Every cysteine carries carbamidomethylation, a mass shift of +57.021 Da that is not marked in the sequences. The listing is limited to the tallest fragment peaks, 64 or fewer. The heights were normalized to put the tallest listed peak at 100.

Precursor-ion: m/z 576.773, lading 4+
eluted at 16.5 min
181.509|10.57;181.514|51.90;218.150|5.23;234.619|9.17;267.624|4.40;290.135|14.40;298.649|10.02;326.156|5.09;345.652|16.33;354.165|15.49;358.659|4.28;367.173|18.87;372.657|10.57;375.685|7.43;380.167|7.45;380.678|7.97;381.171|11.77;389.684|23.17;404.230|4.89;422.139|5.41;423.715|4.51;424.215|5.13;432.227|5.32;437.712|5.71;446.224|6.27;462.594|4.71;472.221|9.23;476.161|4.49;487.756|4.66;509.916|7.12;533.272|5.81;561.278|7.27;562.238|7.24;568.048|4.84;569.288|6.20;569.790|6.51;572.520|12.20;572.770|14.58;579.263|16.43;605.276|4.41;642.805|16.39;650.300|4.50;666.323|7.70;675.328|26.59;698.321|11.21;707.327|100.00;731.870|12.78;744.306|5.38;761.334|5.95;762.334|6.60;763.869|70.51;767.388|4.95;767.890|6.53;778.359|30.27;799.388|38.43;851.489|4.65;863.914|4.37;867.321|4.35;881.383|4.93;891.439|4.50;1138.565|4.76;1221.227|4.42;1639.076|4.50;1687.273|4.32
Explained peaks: y2 (218.150), y3 (404.230), y4 (533.272), y8^2 (487.756), y9^2 (569.288), y10^2 (642.805), y12^2 (763.869), y13^2 (799.388), b4 (380.167), b6 (579.263), b6^2 (290.135), b7 (707.327), b7^2 (354.165), b8 (778.359), b8^2 (389.684), b9 (891.439), b9^2 (446.224), y11-18^2 (698.321), y12-64^2 (731.870), y13-64^2 (767.388), b6-17 (562.238), b7-17^2 (345.652), b8-17 (761.334), b8-18^2 (380.678), b8-17^2 (381.171), b9-17^2 (437.712), precursor-17^4 (572.520), y9^2 iso1 (569.790), precursor-17^4 iso1 (572.770), y13-64^2 iso1 (767.890)
Matches:
* GGQHAQQAIEM[+15.9949]YVARDEWAK - firm, 99%
Modifications: oxidation on M11; Formula: C99H150N30O32S; Theoretical neutral mass: 2303.0753 Da; Cleavages seen: 11 of 19; Protein: Intraflagellar transport protein 172 (IFT172, Q5DM57); Species: Chlamydomonas reinhardtii; Measured neutral mass: 2303.063 Da

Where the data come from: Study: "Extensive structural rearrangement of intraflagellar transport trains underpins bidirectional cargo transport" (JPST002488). organism=Chlamydomonas reinhardtii. Experimental condition: strain: CC-4422 (dhc1b-3, mt+); genotype: dhc1b-3 temperature-sensitive dynein-2 heavy chain mutant; material: cilia; treatment: 34 °C for 10 hours, in situ DSSO cross-linking; medium: Tris-acetate-phosphate (TAP); extract: DSSO cross-linked peptides, size exclusion chromatography fraction; fraction: SEC A3. The proteins underwent trypsin digestion. Spectrometer: Orbitrap Eclipse.